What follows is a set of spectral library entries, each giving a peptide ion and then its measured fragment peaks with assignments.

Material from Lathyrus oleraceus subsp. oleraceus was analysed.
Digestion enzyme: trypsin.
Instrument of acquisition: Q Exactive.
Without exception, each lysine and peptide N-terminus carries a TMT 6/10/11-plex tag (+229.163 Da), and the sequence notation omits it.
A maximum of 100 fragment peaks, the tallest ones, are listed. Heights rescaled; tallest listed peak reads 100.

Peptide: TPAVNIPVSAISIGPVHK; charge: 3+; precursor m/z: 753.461
(110.072, 14) Imm-H
(112.087, 1)
(136.076, 5)
(141.102, 2) int. PA-CO
(156.077, 3)
(159.076, 3) int. SA
(169.097, 4) int. PA
(169.134, 15) int. PV-CO
(171.113, 2) int. AV
(172.823, 1)
(173.129, 2) int. IS-CO
(173.149, 5)
(175.119, 9)
(176.159, 2)
(183.113, 4) int. IS-H2O
(186.086, 4)
(186.152, 2)
(188.159, 1)
(195.113, 2)
(197.128, 11) int. PV
(200.140, 2) int. NI-CO
(201.123, 3) int. IS
(211.144, 2) int. IP
(214.119, 2) int. VN
(228.134, 2) int. NI
(230.170, 52) whole tag
(239.155, 9)
(243.133, 2)
(245.619, 2)
(247.197, 6)
(248.181, 5)
(253.247, 61)
(254.149, 3) int. GPV
(255.253, 50)
(256.129, 1)
(257.260, 33)
(259.267, 25)
(266.150, 16) int. PVS-H2O
(268.166, 3) int. PAV
(272.161, 3) int. SAI
(273.213, 2)
(284.160, 8) int. PVS
(287.192, 5)
(299.691, 3)
(300.155, 1)
(303.223, 6) a(1)
(309.155, 5)
(313.243, 2)
(322.963, 1)
(326.207, 2)
(330.271, 2)
(331.218, 20) b(1)
(337.186, 9)
(341.180, 2)
(355.197, 3) int. PVSA
(355.233, 4) y(4)^2
(356.713, 3)
(358.228, 4)
(359.192, 2) int. SAIS
(367.230, 5)
(376.275, 46) y(1)
(382.209, 5) int. PAVN
(391.210, 2) int. GPVH
(402.291, 2)
(409.221, 2)
(430.287, 2)
(450.283, 2)
(457.250, 3)
(466.296, 5)
(471.313, 5) a(3)
(475.344, 5)
(482.310, 2)
(495.293, 3) int. PAVNI
(495.326, 2) y(2)-H2O
(499.307, 24) b(3)
(513.334, 58) y(2)
(565.362, 3)
(570.380, 5) a(4)
(597.408, 3)
(598.376, 25) b(4)
(612.403, 7) y(3)
(675.868, 2)
(684.421, 3) a(5)
(709.456, 14) y(4)
(712.419, 100) b(5)
(766.476, 43) y(5)
(797.510, 15) a(6)
(825.503, 68) b(6)
(846.472, 4)
(879.568, 3) y(6)
(897.519, 3)
(958.023, 2)
(966.591, 5) y(7)
(1149.865, 3)
(1191.516, 3)
(1195.435, 4)
(1433.871, 3) y(12)
(1497.239, 3)
(1808.730, 4)
(2270.279, 4)
How sure: near certain, 99%

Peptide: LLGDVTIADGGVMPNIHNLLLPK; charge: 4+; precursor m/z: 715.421
(110.071, 12) Imm-H
(120.081, 8)
(136.075, 5)
(155.081, 5)
(159.091, 5)
(167.081, 2)
(169.134, 2)
(173.150, 3)
(175.119, 2)
(183.149, 7) int. LP-CO
(187.071, 2) int. AD
(187.144, 6) int. TI-CO
(200.139, 2) int. NI-CO
(201.123, 3) int. VT
(211.144, 4) int. LP
(212.103, 16) int. PN
(214.119, 3) int. GGV
(215.138, 3) int. TI
(226.118, 4)
(228.134, 3) int. NI
(229.102, 2) int. MP
(230.077, 7) int. DGG
(230.170, 36) whole tag
(237.168, 5) y(2)^2
(248.180, 4)
(251.150, 2) int. IH
(252.109, 7) int. HN
(253.249, 37)
(255.109, 2)
(255.254, 30)
(257.260, 26)
(259.123, 2)
(259.269, 18)
(272.172, 3)
(297.191, 5)
(300.155, 2) int. IAD
(301.114, 3) int. ADGG
(301.244, 2)
(315.259, 7) a(1)
(325.186, 8) int. PNI
(329.145, 6) int. DGGV
(341.218, 4) int. NLL
(343.143, 5) int. MPN
(343.254, 17) b(1)
(347.182, 4)
(365.193, 9) int. NIH
(365.216, 5)
(376.275, 23) y(1)
(393.187, 2)
(417.225, 2)
(428.231, 2)
(448.293, 2)
(456.339, 9) b(2)
(462.247, 5) int. PNIH
(462.292, 2)
(472.297, 2)
(472.328, 2)
(473.328, 98) y(2)
(478.277, 8) int. IHNL
(500.304, 5)
(513.361, 5) b(3)
(556.365, 2)
(559.262, 2)
(568.403, 2) y(3)-H2O
(571.374, 4)
(576.288, 6) int. PNIHN
(586.412, 21) y(3)
(591.361, 3)
(599.370, 7)
(601.294, 4)
(607.815, 2)
(627.387, 3)
(628.386, 100) b(4)
(635.390, 4)
(661.378, 2)
(669.450, 2)
(670.405, 6)
(689.375, 6) int. PNIHNL
(699.504, 7)
(700.497, 2)
(727.455, 36) b(5)
(738.471, 3)
(774.464, 3)
(784.471, 5)
(800.508, 4) a(6)
(810.492, 78) b(6)-H2O
(810.569, 2)
(812.580, 7) y(5)
(824.481, 6)
(828.502, 67) b(6)
(867.495, 3)
(923.572, 2) b(7)-H2O
(926.625, 7) y(6)
(941.586, 3) b(7)
(1063.683, 4) y(7)
(1121.703, 2)
(1214.620, 3)
(1387.856, 9) y(10)
(2495.700, 3)
(2605.528, 3)
How sure: near certain, 99%

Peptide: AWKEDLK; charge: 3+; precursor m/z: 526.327
(110.072, 14)
(120.081, 6)
(122.009, 1)
(136.075, 4)
(145.043, 2)
(157.128, 2)
(159.092, 2) Imm-W
(159.113, 1)
(159.132, 1)
(173.150, 3)
(175.156, 1)
(186.153, 3)
(187.108, 1)
(188.160, 4)
(193.046, 4)
(221.041, 9)
(221.103, 2)
(226.118, 1)
(229.167, 1)
(230.059, 1)
(230.170, 45) whole tag
(233.041, 2)
(248.181, 3)
(249.098, 2)
(253.249, 100)
(255.254, 90)
(257.124, 1)
(257.263, 78)
(259.267, 61)
(273.212, 6) a(1)
(278.063, 10)
(301.207, 10) b(1)
(309.243, 2)
(311.240, 2)
(313.243, 1)
(315.261, 2)
(349.135, 2)
(351.311, 2)
(376.275, 23) y(1)
(382.214, 1)
(386.262, 1)
(408.777, 1)
(433.297, 2)
(446.151, 1)
(459.291, 3) a(2)
(473.299, 1)
(487.284, 4) b(2)
(489.360, 33) y(2)
(490.319, 3)
(504.312, 2)
(588.428, 4)
(595.329, 2)
(601.350, 2) b(6)^2
(604.386, 4) y(3)
(618.376, 1)
(675.460, 14)
(687.417, 3)
(690.425, 1)
(709.923, 4)
(711.929, 2)
(715.420, 1) y(4)-H2O
(733.428, 5) y(4)
(788.407, 3)
(819.469, 2)
(930.487, 2)
(931.489, 7)
(933.489, 6)
(935.573, 2)
(1016.629, 2)
(1023.595, 2)
(1044.574, 2)
(1046.587, 1)
(1051.588, 11)
(1067.582, 6)
(1088.615, 20) b(5)
(1090.687, 1) y(5)
(1118.640, 2)
(1122.648, 2)
(1159.625, 2)
(1160.654, 3)
(1191.679, 1)
(1192.684, 3)
(1219.711, 2)
(1245.689, 1)
(1250.713, 3)
(1260.714, 5)
(1262.715, 12)
(1264.720, 2)
(1266.734, 8)
(1268.730, 8)
(1276.764, 7) y(6)
(1317.694, 3)
(1347.809, 4)
(1402.823, 2)
(1404.825, 3)
(1419.841, 16)
(1421.849, 26)
(1432.724, 2)
(1445.745, 2)
(1576.965, 21) prec
How sure: near certain, 99%

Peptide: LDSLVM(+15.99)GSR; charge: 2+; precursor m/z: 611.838
(110.072, 9)
(112.087, 3) Imm-R-NH3
(115.087, 4)
(116.071, 3)
(120.081, 9)
(136.076, 4)
(158.092, 9) y(1)-NH3
(169.134, 3)
(173.128, 3)
(173.150, 4)
(175.119, 20) y(1)
(183.149, 2)
(186.153, 5)
(188.160, 4)
(201.123, 2)
(213.160, 2)
(226.118, 5)
(226.129, 2)
(230.170, 67) whole tag
(245.124, 7) y(2)-NH3
(247.197, 2)
(248.181, 4)
(253.252, 100)
(255.252, 90)
(257.258, 68)
(259.271, 56)
(262.151, 3) y(2)
(270.120, 4)
(273.212, 3)
(298.140, 3)
(301.208, 3)
(302.146, 5) y(3)-NH3
(313.245, 3)
(315.259, 6) a(1)
(316.150, 4)
(319.172, 6) y(3)
(331.218, 5)
(335.143, 1)
(343.254, 7) b(1)
(345.151, 4)
(349.162, 2)
(351.312, 2)
(359.212, 12)
(360.175, 4)
(365.218, 2)
(376.275, 11)
(377.238, 3)
(385.183, 9)
(386.259, 2)
(395.240, 2)
(402.209, 3) y(4)-CH4SO
(455.189, 2)
(458.236, 3)
(458.281, 23) b(2)
(473.249, 2)
(484.251, 2)
(501.278, 2) y(5)-CH4SO
(505.296, 3)
(506.281, 2)
(510.277, 2)
(515.306, 2)
(517.317, 3) a(3)
(522.275, 4)
(527.303, 2) b(3)-H2O
(538.271, 2)
(538.825, 2)
(544.799, 4)
(545.313, 23) b(3)
(570.834, 3)
(577.314, 3)
(578.350, 2)
(579.336, 2)
(586.384, 2)
(587.373, 2)
(604.324, 5)
(606.345, 4)
(630.404, 14) a(4)
(635.362, 4)
(649.340, 2)
(658.397, 32) b(4)
(674.403, 8)
(684.379, 2)
(684.802, 2)
(701.393, 30) y(7)-CH4SO
(729.473, 18) a(5)
(749.362, 2)
(757.467, 14) b(5)
(761.398, 2)
(765.398, 2) y(7)
(816.421, 12) y(8)-CH4SO
(840.509, 2)
(861.440, 2)
(930.511, 2)
(1000.547, 9)
(1001.540, 15)
(1003.547, 22)
(1069.628, 3)
(1116.623, 11)
(1158.668, 91)
(1176.782, 2)
How sure: near certain, 99%